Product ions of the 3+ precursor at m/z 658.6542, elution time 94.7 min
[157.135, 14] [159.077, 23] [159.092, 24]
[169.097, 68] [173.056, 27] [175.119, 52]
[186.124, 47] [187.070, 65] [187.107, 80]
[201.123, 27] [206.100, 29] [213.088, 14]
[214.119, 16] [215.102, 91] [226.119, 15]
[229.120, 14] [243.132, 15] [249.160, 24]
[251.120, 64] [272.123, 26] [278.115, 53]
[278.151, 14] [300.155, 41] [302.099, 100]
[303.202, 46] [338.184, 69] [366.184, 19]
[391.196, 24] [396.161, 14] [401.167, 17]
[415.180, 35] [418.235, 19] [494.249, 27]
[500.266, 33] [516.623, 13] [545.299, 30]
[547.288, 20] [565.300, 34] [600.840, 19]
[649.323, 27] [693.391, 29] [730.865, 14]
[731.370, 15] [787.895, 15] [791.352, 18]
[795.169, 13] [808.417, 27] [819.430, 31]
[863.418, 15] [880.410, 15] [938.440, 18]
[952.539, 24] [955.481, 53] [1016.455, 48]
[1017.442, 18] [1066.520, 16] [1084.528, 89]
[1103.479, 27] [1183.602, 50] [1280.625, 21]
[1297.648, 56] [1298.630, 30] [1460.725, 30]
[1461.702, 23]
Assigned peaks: 303.202 y3+ +GVK | 418.235 y4+ +D | 565.300 y5+ +F | 693.391 y6+ +K | 808.417 y7+ +D | 955.481 y8+ +F | 1084.528 y9+ +E | 1183.602 y10+ +V | 1297.648 y11+ +N | 649.323 y11++ | 1460.725 y12+ +Y | 730.865 y12++ | 215.102 b2+ +VN(deam) | 272.123 b3+ +G | 401.167 b4+ +E | 791.352 b7+ +LYN | 547.288 y5-H2O+ | 1066.520 y9-H2O+ | 1280.625 y11-NH3+ | 187.107 a2+ | 300.155 int. GEL | 302.099 int. N(deam)GE | 391.196 int. LYN | 415.180 int. N(deam)GEL | 731.370 y12++ 13C
Peptide call: VN(deam)GELYNVEFDKFDGVK
Assignment confidence: very high, 98%
Modified residues: deamidation on N2
Theoretical neutral mass: 1972.9418 Da
Error: -0.5 ppm
Matched intensity: 47%
Bond coverage: 13 of 16
From protein: ABC transporter substrate binding protein (Rmet_4775, Q1LDY9)
Residues: 373-389
Species: Cupriavidus metallidurans
Precursor neutral mass: 1972.941 Da
Residues whose order the peaks leave open: V1-N2, G15-K17

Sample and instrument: Origin (species): Cupriavidus metallidurans CH34. Sample details: medium: Tris-buffered mineral salt medium with sodium gluconate. The protease used was trypsin. MS instrument: Orbitrap Exploris 480 | fragmentation: HCD.